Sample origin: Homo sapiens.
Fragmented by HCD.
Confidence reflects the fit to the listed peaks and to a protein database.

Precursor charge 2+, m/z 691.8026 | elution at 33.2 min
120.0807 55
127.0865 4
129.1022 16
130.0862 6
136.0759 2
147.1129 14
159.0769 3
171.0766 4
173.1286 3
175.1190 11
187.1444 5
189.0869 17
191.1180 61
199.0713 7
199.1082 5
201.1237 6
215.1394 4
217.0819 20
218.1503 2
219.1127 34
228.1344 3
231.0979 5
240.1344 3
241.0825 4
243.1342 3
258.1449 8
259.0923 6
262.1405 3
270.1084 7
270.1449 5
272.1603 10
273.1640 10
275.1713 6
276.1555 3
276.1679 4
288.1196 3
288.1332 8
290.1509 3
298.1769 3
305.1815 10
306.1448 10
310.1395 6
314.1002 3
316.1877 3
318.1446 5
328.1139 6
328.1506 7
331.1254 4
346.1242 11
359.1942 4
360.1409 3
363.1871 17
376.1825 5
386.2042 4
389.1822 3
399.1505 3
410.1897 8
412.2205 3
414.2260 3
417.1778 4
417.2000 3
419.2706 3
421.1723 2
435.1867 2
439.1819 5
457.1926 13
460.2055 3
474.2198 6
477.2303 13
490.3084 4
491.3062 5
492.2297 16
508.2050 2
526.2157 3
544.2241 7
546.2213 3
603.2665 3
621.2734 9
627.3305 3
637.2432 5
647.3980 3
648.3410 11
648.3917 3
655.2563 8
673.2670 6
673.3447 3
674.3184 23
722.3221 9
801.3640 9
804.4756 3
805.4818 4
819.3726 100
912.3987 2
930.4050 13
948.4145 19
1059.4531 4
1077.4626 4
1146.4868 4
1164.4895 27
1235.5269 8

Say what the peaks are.
y_7 = 819.3726, a_2 = 191.1180, Imm-F = 120.0807, b_2 = 219.1127, y_10 = 1164.4895, int(SE) = 217.0819, y_8 = 948.4145, int(SE-28) = 189.0869, y_3 = 363.1871, y_1-18 = 129.1022, y_4 = 492.2297, y_1 = 147.1129, int(EEPT) = 457.1926, y_8-18 = 930.4050, int(SEE) = 346.1242, b_3 = 306.1448, y_7-18 = 801.3640, y_5 = 621.2734, y_6 = 722.3221, y_7^2 = 410.1897, y_11 = 1235.5269, y_2-18 = 258.1449, b_3-18 = 288.1332, int(EPT) = 328.1506, int(SE-18) = 199.0713, int(ASE-18) = 270.1084, int(PTEES) = 544.2241, int(EPT-18) = 310.1395, y_4-18 = 474.2198, int(EE) = 259.0923, y_1-17 = 130.0862, int(SEE-18) = 328.1139, int(PTEESE) = 673.2670, int(TE) = 231.0979, int(PT) = 199.1082, y_9-18 = 1059.4531, int(EE-18) = 241.0825, y_9 = 1077.4626, y_10-18 = 1146.4868, b_4-18 = 417.1778, y_5-18 = 603.2665, y_2 = 276.1555, int(AS) = 159.0769, int(TEE) = 360.1409, b_5-18 = 546.2213, int(ASE) = 288.1196, b_4 = 435.1867

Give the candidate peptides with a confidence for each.
#1 FASEEPTEESEK, secure, 99%